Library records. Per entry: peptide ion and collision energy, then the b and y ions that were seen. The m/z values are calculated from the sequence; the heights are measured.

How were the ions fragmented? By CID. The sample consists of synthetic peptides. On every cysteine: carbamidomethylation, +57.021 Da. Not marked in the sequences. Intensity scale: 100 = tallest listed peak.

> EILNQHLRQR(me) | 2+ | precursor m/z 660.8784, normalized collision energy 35
pico 189.135 intens. 4 <y1>
pico 243.134 intens. 11 <b2>
pico 317.193 intens. 11 <y2>
pico 356.218 intens. 7 <b3>
pico 362.222 intens. 3 <y5^2>
pico 368.193 intens. 1 <b6^2>
pico 424.735 intens. 2 <b7^2>
pico 426.252 intens. 6 <y6^2>
pico 470.261 intens. 4 <b4>
pico 473.294 intens. 6 <y3>
pico 483.273 intens. 12 <y7^2>
pico 502.785 intens. 27 <b8^2>
pico 539.815 intens. 20 <y8^2>
pico 566.815 intens. 10 <b9^2>
pico 586.378 intens. 8 <y4>
pico 596.357 intens. 100 <y9^2>
pico 598.320 intens. 8 <b5>
pico 723.437 intens. 8 <y5>
pico 735.378 intens. 8 <b6>
pico 848.462 intens. 11 <b7>
pico 851.496 intens. 1 <y6>
pico 965.539 intens. 3 <y7>
pico 1004.564 intens. 16 <b8>
pico 1132.622 intens. 31 <b9>

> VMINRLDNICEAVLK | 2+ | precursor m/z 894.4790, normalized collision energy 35
pico 260.197 intens. 10 <y2>
pico 359.265 intens. 6 <y3>
pico 430.302 intens. 17 <y4>
pico 458.243 intens. 2 <b4>
pico 473.755 intens. 2 <y8^2>
pico 478.753 intens. 1 <b8^2>
pico 535.295 intens. 5 <b9^2>
pico 559.345 intens. 8 <y5>
pico 614.344 intens. 11 <b5>
pico 615.310 intens. 5 <b10^2>
pico 665.861 intens. 21 <y11^2>
pico 679.831 intens. 30 <b11^2>
pico 715.350 intens. 39 <b12^2>
pico 719.376 intens. 27 <y6>
pico 722.882 intens. 3 <y12^2>
pico 727.428 intens. 15 <b6>
pico 764.884 intens. 9 <b13^2>
pico 779.424 intens. 16 <y13^2>
pico 821.426 intens. 7 <b14^2>
pico 832.460 intens. 10 <y7>
pico 842.455 intens. 100 <b7>
pico 844.945 intens. 7 <y14^2>
pico 946.503 intens. 74 <y8>
pico 956.498 intens. 19 <b8>
pico 1061.530 intens. 13 <y9>
pico 1069.582 intens. 79 <b9>
pico 1174.614 intens. 5 <y10>
pico 1229.613 intens. 15 <b10>
pico 1330.715 intens. 13 <y11>
pico 1358.656 intens. 41 <b11>
pico 1429.693 intens. 35 <b12>
pico 1444.758 intens. 2 <y12>
pico 1528.761 intens. 98 <b13>
pico 1641.845 intens. 42 <b14>

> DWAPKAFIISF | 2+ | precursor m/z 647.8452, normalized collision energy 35
pico 253.118 intens. 56 <y2>
pico 302.114 intens. 25 <b2>
pico 366.202 intens. 11 <y3>
pico 373.151 intens. 23 <b3>
pico 465.248 intens. 5 <b8^2>
pico 470.203 intens. 2 <b4>
pico 479.286 intens. 4 <y4>
pico 497.292 intens. 3 <y9^2>
pico 521.790 intens. 33 <b9^2>
pico 565.306 intens. 70 <b10^2>
pico 598.298 intens. 1 <b5>
pico 626.355 intens. 4 <y5>
pico 669.336 intens. 2 <b6>
pico 816.404 intens. 8 <b7>
pico 922.540 intens. 56 <y8>
pico 929.488 intens. 33 <b8>
pico 993.577 intens. 27 <y9>
pico 1042.572 intens. 100 <b9>
pico 1129.604 intens. 7 <b10>

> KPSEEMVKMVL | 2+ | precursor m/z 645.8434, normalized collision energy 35
pico 226.155 intens. 6 <b2>
pico 231.170 intens. 9 <y2>
pico 286.140 intens. 1 <b5^2>
pico 362.211 intens. 2 <y3>
pico 401.194 intens. 9 <b7^2>
pico 425.232 intens. 6 <y7^2>
pico 442.230 intens. 6 <b4>
pico 490.306 intens. 8 <y4>
pico 530.762 intens. 31 <b9^2>
pico 533.270 intens. 11 <y9^2>
pico 571.272 intens. 20 <b5>
pico 580.296 intens. 100 <b10^2>
pico 581.796 intens. 7 <y10^2>
pico 589.374 intens. 14 <y5>
pico 702.313 intens. 6 <b6>
pico 720.415 intens. 1 <y6>
pico 801.381 intens. 31 <b7>
pico 849.457 intens. 2 <y7>
pico 929.476 intens. 22 <b8>
pico 1060.517 intens. 7 <b9>
pico 1065.532 intens. 4 <y9>
pico 1162.585 intens. 5 <y10>

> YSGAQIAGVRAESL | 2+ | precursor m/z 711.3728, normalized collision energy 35
pico 219.134 intens. 4 <y2>
pico 251.103 intens. 2 <b2>
pico 308.124 intens. 3 <b3>
pico 348.177 intens. 1 <y3>
pico 379.161 intens. 7 <b4>
pico 419.214 intens. 5 <y4>
pico 458.267 intens. 1 <y9^2>
pico 502.270 intens. 2 <b10^2>
pico 507.220 intens. 14 <b5>
pico 522.296 intens. 1 <y10^2>
pico 537.788 intens. 3 <b11^2>
pico 557.814 intens. 15 <y11^2>
pico 575.315 intens. 81 <y5>
pico 586.325 intens. 4 <y12^2>
pico 602.309 intens. 53 <b12^2>
pico 620.304 intens. 33 <b6>
pico 629.841 intens. 7 <y13^2>
pico 645.826 intens. 80 <b13^2>
pico 674.383 intens. 26 <y6>
pico 691.341 intens. 29 <b7>
pico 731.405 intens. 77 <y7>
pico 748.362 intens. 8 <b8>
pico 802.442 intens. 100 <y8>
pico 847.431 intens. 39 <b9>
pico 915.526 intens. 39 <y9>
pico 1003.532 intens. 19 <b10>
pico 1043.584 intens. 19 <y10>
pico 1074.569 intens. 9 <b11>
pico 1114.621 intens. 3 <y11>
pico 1171.643 intens. 11 <y12>
pico 1203.612 intens. 16 <b12>

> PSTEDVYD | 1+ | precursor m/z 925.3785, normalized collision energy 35
pico 286.140 intens. 2 <b3>
pico 297.108 intens. 2 <y2>
pico 415.182 intens. 27 <b4>
pico 511.203 intens. 1 <y4>
pico 530.209 intens. 64 <b5>
pico 629.278 intens. 84 <b6>
pico 640.246 intens. 4 <y5>
pico 741.294 intens. 11 <y6>
pico 792.341 intens. 100 <b7>
pico 828.326 intens. 2 <y7>

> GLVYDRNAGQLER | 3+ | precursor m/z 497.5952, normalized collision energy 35
pico 171.113 intens. 7 <b2>
pico 175.119 intens. 2 <y1>
pico 270.181 intens. 12 <b3>
pico 304.162 intens. 2 <y2>
pico 417.246 intens. 6 <y3>
pico 433.245 intens. 3 <b4>
pico 445.230 intens. 9 <b8^2>
pico 472.257 intens. 2 <y8^2>
pico 473.741 intens. 3 <b9^2>
pico 529.771 intens. 18 <y9^2>
pico 537.770 intens. 3 <b10^2>
pico 545.304 intens. 4 <y4>
pico 602.326 intens. 12 <y5>
pico 611.302 intens. 100 <y10^2>
pico 660.836 intens. 96 <y11^2>

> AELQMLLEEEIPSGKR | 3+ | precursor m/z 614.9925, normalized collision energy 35
pico 201.087 intens. 7 <b2>
pico 314.171 intens. 3 <b3>
pico 329.206 intens. 1 <y6^2>
pico 360.235 intens. 1 <y3>
pico 442.230 intens. 2 <b4>
pico 458.248 intens. 2 <y8^2>
pico 522.770 intens. 3 <y9^2>
pico 544.320 intens. 4 <y5>
pico 573.270 intens. 3 <b5>
pico 579.312 intens. 12 <y10^2>
pico 635.854 intens. 15 <y11^2>
pico 686.354 intens. 2 <b6>
pico 701.374 intens. 34 <y12^2>
pico 765.403 intens. 41 <y13^2>
pico 799.438 intens. 1 <b7>
pico 821.945 intens. 100 <y14^2>
pico 886.467 intens. 4 <y15^2>
pico 928.481 intens. 5 <b8>

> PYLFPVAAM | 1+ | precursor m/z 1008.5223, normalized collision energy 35
pico 374.207 intens. 11 <b3>
pico 391.201 intens. 1 <y4>
pico 488.254 intens. 82 <y5>
pico 521.276 intens. 24 <b4>
pico 618.329 intens. 12 <b5>
pico 635.322 intens. 33 <y6>
pico 717.397 intens. 37 <b6>
pico 748.406 intens. 7 <y7>
pico 788.434 intens. 81 <b7>
pico 859.471 intens. 100 <b8>

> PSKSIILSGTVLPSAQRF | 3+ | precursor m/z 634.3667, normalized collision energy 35
pico 313.187 intens. 2 <b3>
pico 353.188 intens. 20 <y6^2>
pico 409.730 intens. 9 <y7^2>
pico 450.246 intens. 2 <y3>
pico 459.264 intens. 1 <y8^2>
pico 492.790 intens. 2 <b10^2>
pico 513.303 intens. 2 <b5>
pico 521.283 intens. 6 <y4>
pico 542.324 intens. 17 <b11^2>
pico 581.814 intens. 3 <y11^2>
pico 598.866 intens. 24 <b12^2>
pico 608.315 intens. 12 <y5>
pico 626.387 intens. 4 <b6>
pico 690.909 intens. 2 <b14^2>
pico 705.368 intens. 100 <y6>
pico 726.427 intens. 2 <b15^2>
pico 739.471 intens. 9 <b7>
pico 751.440 intens. 1 <y14^2>
pico 790.456 intens. 1 <b16^2>
pico 818.452 intens. 24 <y7>
pico 826.503 intens. 3 <b8>
pico 859.004 intens. 2 <y16^2>
pico 868.507 intens. 8 <b17^2>
pico 883.525 intens. 2 <b9>
pico 917.520 intens. 3 <y8>
pico 984.572 intens. 2 <b10>
pico 1083.641 intens. 12 <b11>
pico 1196.725 intens. 7 <b12>